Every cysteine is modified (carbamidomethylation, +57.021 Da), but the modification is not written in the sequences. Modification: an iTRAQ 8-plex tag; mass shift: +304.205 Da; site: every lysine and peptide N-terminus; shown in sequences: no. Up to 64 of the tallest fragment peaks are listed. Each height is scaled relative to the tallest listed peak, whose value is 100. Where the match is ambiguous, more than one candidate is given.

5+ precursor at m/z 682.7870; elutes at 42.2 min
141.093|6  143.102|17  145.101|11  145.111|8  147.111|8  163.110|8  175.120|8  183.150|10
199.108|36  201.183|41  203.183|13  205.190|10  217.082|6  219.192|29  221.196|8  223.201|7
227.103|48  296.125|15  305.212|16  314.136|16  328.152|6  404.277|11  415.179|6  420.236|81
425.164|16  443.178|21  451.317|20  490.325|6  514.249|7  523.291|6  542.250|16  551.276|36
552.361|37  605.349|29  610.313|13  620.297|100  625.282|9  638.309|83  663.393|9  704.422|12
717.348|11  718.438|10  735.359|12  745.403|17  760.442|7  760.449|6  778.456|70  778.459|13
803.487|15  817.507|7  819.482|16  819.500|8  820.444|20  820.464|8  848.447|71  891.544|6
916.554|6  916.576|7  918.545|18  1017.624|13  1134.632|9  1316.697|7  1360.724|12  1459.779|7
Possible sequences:
#1 DMSPLPESEVTLGKDVVILPETK, 0.90
Calculated mass: 3408.9194 Da | Mass error: -6.1 ppm | Matched intensity: 58% | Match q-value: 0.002 | Taxon: Mus musculus | Order not fixed by the main ion series: P6-I18, P20-E21
What each peak is: b3-H2O at 620.30, b3 at 638.31, b1 at 420.24, b5 at 848.45, int PE at 227.10, y2 at 552.36, b2 at 551.28, int PE-CO at 199.11, int GKD at 605.35, int PESE at 443.18, y1 at 451.32, a5 at 820.44, cleaved tag at 305.21, a3 at 610.31, y4 at 778.46, int GKDV at 704.42, b4 at 735.36, b4-H2O at 717.35, int LGKD at 718.44, y3-H2O at 663.39, int ES at 217.08, int GK at 490.33, y4-H2O at 760.45, a2 at 523.29, y5 at 891.54

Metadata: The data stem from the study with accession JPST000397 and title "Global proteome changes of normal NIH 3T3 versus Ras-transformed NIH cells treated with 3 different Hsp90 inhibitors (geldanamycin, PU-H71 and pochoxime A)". The biological material was derived from Mus musculus. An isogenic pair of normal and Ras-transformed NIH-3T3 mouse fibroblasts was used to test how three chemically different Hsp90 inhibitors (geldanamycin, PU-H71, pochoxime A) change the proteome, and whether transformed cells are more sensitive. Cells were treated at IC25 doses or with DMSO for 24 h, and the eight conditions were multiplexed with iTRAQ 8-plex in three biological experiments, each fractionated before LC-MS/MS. Peptides were generated by digestion with trypsin. Instrument = TripleTOF 5600.